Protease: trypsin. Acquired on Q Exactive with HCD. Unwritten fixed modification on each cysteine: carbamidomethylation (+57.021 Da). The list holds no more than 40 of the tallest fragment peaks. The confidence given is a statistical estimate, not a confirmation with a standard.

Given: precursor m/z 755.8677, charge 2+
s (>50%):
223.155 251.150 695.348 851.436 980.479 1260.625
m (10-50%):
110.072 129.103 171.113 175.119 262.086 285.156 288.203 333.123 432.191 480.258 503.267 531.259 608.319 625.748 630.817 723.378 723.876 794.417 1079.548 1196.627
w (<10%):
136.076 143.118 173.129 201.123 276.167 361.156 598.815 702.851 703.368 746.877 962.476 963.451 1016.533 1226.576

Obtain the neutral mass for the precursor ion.
From (m/z − 1.00728) × 2 we get 1509.721 Da.

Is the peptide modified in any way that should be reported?
Yes, list oxidation on M4.

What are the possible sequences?
- VANM[Oxidation]VEGVSQGFTR [99%]

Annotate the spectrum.
y(1) = 175.119 | y(2) = 276.167 | y(4) = 480.258 | y(5) = 608.319 | y(6) = 695.348 | y(7) = 794.417 | y(8) = 851.436 | y(9) = 980.479 | y(10) = 1079.548 | y(11) = 1226.576 | b(2) = 171.113 | b(3) = 285.156 | b(4) = 432.191 | b(5) = 531.259 | y(9)-H2O = 962.476 | y(9)-NH3 = 963.451 | a(2) = 143.118 | a(5) = 503.267 | precursor-CH4SO^2 = 723.876 | internal-NM[Oxidation] = 262.086 | internal-ANM[Oxidation] = 333.123 | internal-NM[Oxidation]V = 361.156

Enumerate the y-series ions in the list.
y1, y2, y4, y5, y6, y7, y8, y9, y10 and y11.

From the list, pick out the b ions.
b2, b3, b4 and b5.

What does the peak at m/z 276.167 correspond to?
The ion y(2) gives the peak at m/z 276.167; it corresponds to the last 2 residues (TR), charge 1+.

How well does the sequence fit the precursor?
The expected m/z is 755.8696, making the error -2.5 ppm.